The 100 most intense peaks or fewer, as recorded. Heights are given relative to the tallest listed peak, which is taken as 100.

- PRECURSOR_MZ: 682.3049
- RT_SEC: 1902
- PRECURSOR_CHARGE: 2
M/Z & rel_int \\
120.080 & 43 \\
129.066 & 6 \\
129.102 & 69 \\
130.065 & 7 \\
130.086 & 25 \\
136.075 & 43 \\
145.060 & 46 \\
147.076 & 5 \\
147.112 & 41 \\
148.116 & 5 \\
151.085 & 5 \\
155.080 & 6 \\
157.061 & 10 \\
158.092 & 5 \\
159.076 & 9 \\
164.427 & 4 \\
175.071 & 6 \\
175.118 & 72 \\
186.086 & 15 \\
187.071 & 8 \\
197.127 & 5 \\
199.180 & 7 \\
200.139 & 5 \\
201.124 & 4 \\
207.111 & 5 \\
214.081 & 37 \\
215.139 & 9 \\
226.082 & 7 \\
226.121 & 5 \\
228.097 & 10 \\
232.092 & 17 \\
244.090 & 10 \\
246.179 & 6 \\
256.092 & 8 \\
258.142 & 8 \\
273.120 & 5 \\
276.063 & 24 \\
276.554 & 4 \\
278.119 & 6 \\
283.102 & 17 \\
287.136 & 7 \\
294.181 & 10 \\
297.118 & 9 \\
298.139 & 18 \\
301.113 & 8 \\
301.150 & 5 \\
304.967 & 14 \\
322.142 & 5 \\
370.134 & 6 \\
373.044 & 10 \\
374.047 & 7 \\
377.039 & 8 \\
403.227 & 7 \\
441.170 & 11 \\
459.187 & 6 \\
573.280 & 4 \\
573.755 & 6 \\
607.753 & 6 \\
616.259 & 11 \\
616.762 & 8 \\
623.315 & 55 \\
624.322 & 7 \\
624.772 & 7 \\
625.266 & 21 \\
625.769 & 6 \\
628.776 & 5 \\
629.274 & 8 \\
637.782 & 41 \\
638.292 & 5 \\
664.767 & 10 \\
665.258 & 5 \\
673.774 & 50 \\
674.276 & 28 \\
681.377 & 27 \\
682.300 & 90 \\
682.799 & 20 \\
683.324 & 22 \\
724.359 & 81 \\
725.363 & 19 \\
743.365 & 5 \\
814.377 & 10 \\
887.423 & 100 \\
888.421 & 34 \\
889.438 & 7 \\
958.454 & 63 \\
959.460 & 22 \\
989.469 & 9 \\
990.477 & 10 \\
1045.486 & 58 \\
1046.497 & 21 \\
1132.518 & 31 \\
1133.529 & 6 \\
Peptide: SGSSSAYTGYVER 99%
Calculated monoisotopic mass: 1362.6052 Da | Error: -7.3 ppm | Matched intensity: 46% | Bonds covered: 9 of 12 | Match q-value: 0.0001 | Observed mass: 1362.595 Da | Residues the ladder does not order: S1-G2, G9-Y10, V11-E12
Peak labels:
887.423	y7
724.359	y6
175.118	y1
958.454	y8
1045.486	y9
623.315	y5
145.060	b2
136.075	imm(Y)
214.081	b3-H2O
888.421	y7 M+1
1132.518	y10
959.460	y8 M+1
1046.497	y9 M+1
725.363	y6 M+1
232.092	b3
157.061	int. SS-H2O
159.076	int. SA
301.113	b4-H2O
287.136	y2-NH3
624.322	y5 M+1
403.227	y3
1133.529	y10 M+1
459.187	b6-H2O
175.071	int. SS
147.076	int. SS-CO
158.092	y1-NH3

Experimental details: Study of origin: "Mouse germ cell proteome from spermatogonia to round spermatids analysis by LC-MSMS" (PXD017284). Sample species: Mus musculus. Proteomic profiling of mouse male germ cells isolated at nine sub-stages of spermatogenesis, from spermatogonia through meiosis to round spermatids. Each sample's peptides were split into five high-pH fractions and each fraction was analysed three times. Recorded for this sample: material: male germ cells; fraction: fraction 1. Digest: trypsin. The peptide ions were fragmented by HCD; the mass spectrometer was Q Exactive HF.